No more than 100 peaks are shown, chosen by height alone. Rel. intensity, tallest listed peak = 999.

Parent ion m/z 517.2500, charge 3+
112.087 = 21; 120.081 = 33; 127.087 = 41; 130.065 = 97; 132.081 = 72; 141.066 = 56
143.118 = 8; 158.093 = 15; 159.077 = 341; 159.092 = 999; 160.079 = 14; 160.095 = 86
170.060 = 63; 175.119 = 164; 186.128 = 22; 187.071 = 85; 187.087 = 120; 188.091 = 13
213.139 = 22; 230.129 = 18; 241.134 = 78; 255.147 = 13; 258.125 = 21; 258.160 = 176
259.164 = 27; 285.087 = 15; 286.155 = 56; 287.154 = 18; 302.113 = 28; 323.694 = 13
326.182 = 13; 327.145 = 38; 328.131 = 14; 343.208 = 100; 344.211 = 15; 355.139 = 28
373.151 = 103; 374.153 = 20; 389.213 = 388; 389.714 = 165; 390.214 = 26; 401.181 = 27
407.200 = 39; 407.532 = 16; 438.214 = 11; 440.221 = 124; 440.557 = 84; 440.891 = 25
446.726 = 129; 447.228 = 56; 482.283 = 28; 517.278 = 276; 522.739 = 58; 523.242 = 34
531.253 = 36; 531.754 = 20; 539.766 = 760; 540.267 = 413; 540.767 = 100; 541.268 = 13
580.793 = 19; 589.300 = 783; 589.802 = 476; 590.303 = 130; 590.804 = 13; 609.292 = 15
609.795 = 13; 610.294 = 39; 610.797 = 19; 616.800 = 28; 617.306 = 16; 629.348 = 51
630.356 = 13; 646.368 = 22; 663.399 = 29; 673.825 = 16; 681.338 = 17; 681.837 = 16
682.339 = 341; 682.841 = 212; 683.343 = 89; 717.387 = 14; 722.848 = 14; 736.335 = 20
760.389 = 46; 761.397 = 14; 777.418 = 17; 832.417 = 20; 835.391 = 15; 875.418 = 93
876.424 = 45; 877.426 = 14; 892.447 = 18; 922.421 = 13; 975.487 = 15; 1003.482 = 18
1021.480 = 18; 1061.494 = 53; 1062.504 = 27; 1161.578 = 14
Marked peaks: 112.09: imm. R-NH3; 120.08: imm. F; 158.09: y1-NH3; 159.08: a2; 159.09: imm. W; 160.08: a2 isotope; 160.10: imm. W isotope; 175.12: y1; 187.07: b2; 230.13: int(AW-CO); 258.13: int(AW); 258.16: int(WV-CO); 259.16: int(WV-CO) isotope; 286.16: int(WV); 302.11: int(WD); 323.69: y5++; 326.18: y3-NH3; 343.21: y3; 344.21: y3 isotope; 355.14: b3-H2O; 373.15: b3; 374.15: b3 isotope; 389.21: y6++; 389.71: y6++ isotope; 390.21: y6++ 2nd isotope; 401.18: int(VWD); 438.21: y7-NH3++; 446.73: y7++; 447.23: y7++ isotope; 482.28: y4-NH3; 531.25: y8-NH3++; 531.75: y8-NH3++ isotope; 539.77: y8++; 540.27: y8++ isotope; 540.77: y8++ 2nd isotope; 541.27: y8++ 3rd isotope; 589.30: y9++; 589.80: y9++ isotope; 590.30: y9++ 2nd isotope; 590.80: y9++ 3rd isotope; 629.35: y5-NH3; 630.36: y5-NH3 isotope; 673.83: y10-NH3++; 682.34: y10++; 682.84: y10++ isotope; 683.34: y10++ 2nd isotope; 760.39: y6-NH3; 761.40: y6-NH3 isotope; 777.42: y6; 875.42: y7-NH3; 876.42: y7-NH3 isotope; 877.43: y7-NH3 2nd isotope; 892.45: y7; 1061.49: y8-NH3; 1062.50: y8-NH3 isotope
First choice: DAWVWDMFRPAR, confident
PTMs: none
Formula: C72H100N20O17S
Share of listed intensity explained: 80%
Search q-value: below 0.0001
Protein's organism: Frankia alni
Measured neutral mass: 1548.728 Da

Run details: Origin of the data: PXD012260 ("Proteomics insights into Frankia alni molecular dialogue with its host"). Sample species: Frankia alni ACN14a. Experimental condition: strain: ACN14a. Peptides were generated by digestion with trypsin. The instrument was Q Exactive.